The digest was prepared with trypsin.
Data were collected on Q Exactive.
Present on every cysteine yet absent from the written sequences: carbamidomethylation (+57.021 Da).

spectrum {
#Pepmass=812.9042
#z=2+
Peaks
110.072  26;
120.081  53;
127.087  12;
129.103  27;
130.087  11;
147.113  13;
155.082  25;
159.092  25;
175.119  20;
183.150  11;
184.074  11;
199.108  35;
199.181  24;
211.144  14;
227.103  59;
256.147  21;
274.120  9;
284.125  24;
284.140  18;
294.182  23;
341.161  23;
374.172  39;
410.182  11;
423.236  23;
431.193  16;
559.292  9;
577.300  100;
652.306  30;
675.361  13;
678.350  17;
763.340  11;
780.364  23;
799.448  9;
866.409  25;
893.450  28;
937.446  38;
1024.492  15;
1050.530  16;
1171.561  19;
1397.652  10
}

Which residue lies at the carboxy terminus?
Lysine, K.

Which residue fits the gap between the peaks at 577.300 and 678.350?
Delta = 101.050; match: threonine (T) (residue mass 101.048).

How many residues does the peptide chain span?
Residues: 15.

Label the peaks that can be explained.
- 147.113: y1 +K
- 294.182: y2 +F
- 577.300: y5 +PGE
- 678.350: y6 +T
- 866.409: y8 +GM
- 937.446: y9 +A
- 1050.530: y10 +L
- 129.103: y1-H2O
- 130.087: y1-NH3
- 559.292: y5-H2O
- 274.120: b3-H2O
- 284.125: internal-PGE
- 341.161: internal-GPW
- 431.193: internal-PGEF
- 120.081: imm F
- 159.092: imm W

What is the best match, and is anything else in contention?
{"FSGPWLAGMTPGEFK": 0.90}

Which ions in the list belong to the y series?
y1, y2, y5, y6, y8, y9 and y10.